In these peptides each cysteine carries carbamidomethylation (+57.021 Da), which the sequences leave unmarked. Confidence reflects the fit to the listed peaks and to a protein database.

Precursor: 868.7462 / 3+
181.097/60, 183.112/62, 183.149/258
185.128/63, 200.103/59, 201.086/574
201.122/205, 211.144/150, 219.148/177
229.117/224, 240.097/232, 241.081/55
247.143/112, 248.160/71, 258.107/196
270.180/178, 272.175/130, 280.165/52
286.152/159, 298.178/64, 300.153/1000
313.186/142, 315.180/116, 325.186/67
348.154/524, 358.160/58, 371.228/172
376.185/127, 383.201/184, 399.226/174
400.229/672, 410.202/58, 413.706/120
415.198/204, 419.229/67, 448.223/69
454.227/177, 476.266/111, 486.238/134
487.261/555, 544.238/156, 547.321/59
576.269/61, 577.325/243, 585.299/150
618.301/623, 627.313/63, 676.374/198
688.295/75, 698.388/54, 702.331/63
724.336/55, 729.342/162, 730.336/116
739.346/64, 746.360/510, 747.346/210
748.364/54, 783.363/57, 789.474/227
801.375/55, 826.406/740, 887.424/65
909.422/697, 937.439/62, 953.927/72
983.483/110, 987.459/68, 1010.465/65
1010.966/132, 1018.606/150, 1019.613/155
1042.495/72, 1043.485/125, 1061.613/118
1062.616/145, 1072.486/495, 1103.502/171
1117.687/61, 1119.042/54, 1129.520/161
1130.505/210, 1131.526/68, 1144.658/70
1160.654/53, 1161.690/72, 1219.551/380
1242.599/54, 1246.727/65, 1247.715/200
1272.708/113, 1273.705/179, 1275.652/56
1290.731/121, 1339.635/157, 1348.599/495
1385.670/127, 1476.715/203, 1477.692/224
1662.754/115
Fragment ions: internal-AE 201.086, internal-EV-28 201.122, internal-EV 229.117, y3-17 286.152, b3 300.153, internal-WK 315.180, internal-LDE 358.160, a4 371.228, y4-17 383.201, b4 399.226, y4 400.229, internal-EVW 415.198, y5 487.261, internal-WLDE 544.238, b5 585.299, y6 618.301, b6 698.388, y7-17 729.342, y12-17^2+ 730.336, y7 746.360, y8 909.422, y15^2+ 953.927, y16^2+ 1010.465, y16^2+ isotope 1010.966, y9 1072.486, y17^2+ 1103.502, y10 1219.551, y11 1348.599, b11 1385.670, y13 1662.754
Sequences that fit:
1) VAEVWLDEWKEFYYQMSPGAR, 0.99
Error: +0.5 ppm
Bond coverage: 13 of 20
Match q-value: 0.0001
Order not fixed by the main ion series: V1-E3, D7-E8, W9-K10, P18-R21

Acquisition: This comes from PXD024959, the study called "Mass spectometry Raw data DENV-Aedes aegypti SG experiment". Organisms in this study: Aedes aegypti and Dengue virus. The study looks for Aedes aegypti salivary gland proteins that bind dengue virus particles. Sucrose-purified DENV2 virions were incubated with or without salivary gland extract, re-purified on a sucrose gradient and analysed by LC-MS/MS in three biological replicates. Candidate binders were then tested by RNAi in cells and mosquitoes. The proteins had been digested by trypsin.